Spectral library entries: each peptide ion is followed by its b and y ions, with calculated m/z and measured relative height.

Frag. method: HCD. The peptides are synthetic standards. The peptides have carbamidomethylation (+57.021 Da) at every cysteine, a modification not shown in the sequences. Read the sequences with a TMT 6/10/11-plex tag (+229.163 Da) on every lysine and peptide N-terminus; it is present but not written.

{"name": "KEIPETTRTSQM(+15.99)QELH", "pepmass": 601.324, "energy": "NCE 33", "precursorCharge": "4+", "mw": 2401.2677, "peak_list": [[156.077,100,"y1"],[269.161,18,"y2"],[294.218,2,"b1(2+)"],[358.739,23,"b2(2+)"],[398.203,1,"y3"],[415.281,28,"b3(2+)"],[471.954,2,"b8(3+)"],[528.329,7,"b5(2+)"],[577.333,9,"b11(3+)"],[578.853,3,"b6(2+)"],[626.345,7,"b12(3+)"],[629.376,2,"b7(2+)"],[669.031,11,"b13(3+)"],[674.320,2,"y11(2+)"],[712.045,49,"b14(3+)"],[749.740,20,"b15(3+)"],[787.367,3,"y13(2+)"],[829.555,1,"b3"],[1067.564,5,"b14(2+)"]]}

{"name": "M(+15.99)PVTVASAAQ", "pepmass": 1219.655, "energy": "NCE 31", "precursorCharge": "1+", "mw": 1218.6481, "peak_list": [[147.076,5,"y1"],[218.114,6,"y2"],[377.206,100,"b1"],[474.258,9,"b2"],[546.288,6,"y6"],[573.327,38,"b3"],[674.374,68,"b4"],[773.443,75,"b5"],[843.457,31,"y9"],[844.480,54,"b6"],[931.512,49,"b7"],[1002.549,37,"b8"],[1073.586,42,"b9"]]}

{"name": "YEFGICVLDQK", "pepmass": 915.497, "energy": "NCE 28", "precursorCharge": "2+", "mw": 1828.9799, "peak_list": [[376.276,16,"y1"],[393.234,21,"b1"],[504.334,100,"y2"],[522.276,31,"b2"],[619.361,15,"y3"],[669.345,15,"b3"],[726.366,10,"b4"],[732.445,11,"y4"],[831.514,5,"y5"],[839.450,15,"b5"],[991.544,12,"y6"],[999.481,5,"b6"],[1098.549,5,"b7"],[1104.628,2,"y7"],[1161.650,8,"y8"],[1211.633,3,"b8"],[1308.718,6,"y9"],[1326.660,22,"b9"],[1454.719,1,"b10"]]}

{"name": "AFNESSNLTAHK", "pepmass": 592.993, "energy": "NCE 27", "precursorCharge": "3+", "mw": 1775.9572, "peak_list": [[257.171,63,"y2(2+)"],[292.690,24,"y3(2+)"],[301.207,5,"b1"],[343.213,29,"y4(2+)"],[376.276,60,"y1"],[399.755,10,"y5(2+)"],[448.276,9,"b2"],[456.777,6,"y6(2+)"],[500.293,5,"y7(2+)"],[513.335,100,"y2"],[543.809,6,"y8(2+)"],[562.319,10,"b3"],[584.372,68,"y3"],[685.419,54,"y4"],[691.361,20,"b4"],[701.352,8,"b11(2+)"],[738.886,4,"y11(2+)"],[778.393,13,"b5"],[798.503,3,"y5"],[865.425,15,"b6"],[979.468,36,"b7"],[1092.552,8,"b8"],[1193.600,5,"b9"],[1264.637,8,"b10"]]}

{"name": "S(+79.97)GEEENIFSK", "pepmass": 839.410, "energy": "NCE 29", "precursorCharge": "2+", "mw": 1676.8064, "peak_list": [[376.276,88,"y1"],[397.169,55,"b1"],[454.190,7,"b2"],[463.308,82,"y2"],[583.233,28,"b3"],[610.376,100,"y3"],[712.275,21,"b4"],[723.460,32,"y4"],[837.503,45,"y5"],[841.318,21,"b5"],[955.361,15,"b6"],[966.546,38,"y6"],[1068.445,18,"b7"],[1095.588,29,"y7"],[1215.513,11,"b8"],[1224.631,10,"y8"],[1281.652,42,"y9"]]}

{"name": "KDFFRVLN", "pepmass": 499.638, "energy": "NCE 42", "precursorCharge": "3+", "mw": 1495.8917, "peak_list": [[133.061,27,"y1"],[246.145,7,"y2"],[294.218,8,"b1(2+)"],[351.731,100,"b2(2+)"],[425.265,58,"b3(2+)"],[498.800,37,"b4(2+)"],[576.850,5,"b5(2+)"],[626.384,14,"b6(2+)"],[648.383,4,"y5"],[702.455,4,"b2"],[795.451,17,"y6"],[910.478,4,"y7"],[996.592,3,"b4"]]}

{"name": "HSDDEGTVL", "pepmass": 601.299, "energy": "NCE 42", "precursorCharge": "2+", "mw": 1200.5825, "peak_list": [[132.102,8,"y1"],[231.170,17,"y2"],[342.661,100,"b4(2+)"],[367.229,40,"b1"],[407.182,30,"b5(2+)"],[435.693,26,"b6(2+)"],[454.261,11,"b2"],[569.288,37,"b3"],[684.315,76,"b4"],[813.358,25,"b5"],[870.379,35,"b6"],[971.427,9,"b7"]]}

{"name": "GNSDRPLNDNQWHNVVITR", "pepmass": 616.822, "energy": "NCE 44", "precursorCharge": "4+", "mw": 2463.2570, "peak_list": [[175.119,67,"y1"],[276.167,16,"y2"],[287.192,11,"b1"],[380.201,25,"b5(2+)"],[389.251,18,"y3"],[401.235,11,"b2"],[419.748,3,"y7(2+)"],[428.727,3,"b6(2+)"],[485.269,16,"b7(2+)"],[488.267,7,"b3"],[488.319,28,"y4"],[542.291,21,"b8(2+)"],[587.388,30,"y5"],[599.804,100,"b9(2+)"],[603.294,39,"b4"],[621.331,3,"y15(3+)"],[626.633,3,"b14(3+)"],[656.826,43,"b10(2+)"],[691.352,2,"y11(2+)"],[701.430,64,"y6"],[720.855,43,"b11(2+)"],[759.395,7,"b5"],[813.895,7,"b12(2+)"],[838.489,33,"y7"],[1024.569,7,"y8"],[1198.601,7,"b9"],[1312.644,5,"b10"],[1440.703,3,"b11"]]}

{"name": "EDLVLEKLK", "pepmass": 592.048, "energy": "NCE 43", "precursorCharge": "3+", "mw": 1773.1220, "peak_list": [[359.213,24,"b1"],[376.276,52,"y1"],[423.812,19,"y3(2+)"],[474.240,100,"b2"],[488.334,8,"y4(2+)"],[489.360,29,"y2"],[544.876,16,"y5(2+)"],[587.324,40,"b3"],[594.410,10,"y6(2+)"],[643.392,11,"b7(2+)"],[650.952,14,"y7(2+)"],[686.392,34,"b4"],[699.934,5,"b8(2+)"],[708.466,9,"y8(2+)"],[799.476,15,"b5"],[846.618,4,"y3"],[928.519,13,"b6"],[975.660,6,"y4"],[1088.744,6,"y5"],[1187.813,2,"y6"]]}

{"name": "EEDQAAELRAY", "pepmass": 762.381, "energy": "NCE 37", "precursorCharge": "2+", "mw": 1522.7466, "peak_list": [[182.081,10,"y1"],[253.118,8,"y2"],[359.213,24,"b1"],[409.219,9,"y3"],[488.255,25,"b2"],[522.303,80,"y4"],[603.282,100,"b3"],[636.325,32,"b9(2+)"],[651.346,7,"y5"],[671.844,5,"b10(2+)"],[722.383,12,"y6"],[731.341,61,"b4"],[793.420,16,"y7"],[802.378,63,"b5"],[873.415,57,"b6"],[921.479,88,"y8"],[1002.458,81,"b7"],[1036.506,19,"y9"],[1115.542,10,"b8"],[1165.548,23,"y10"]]}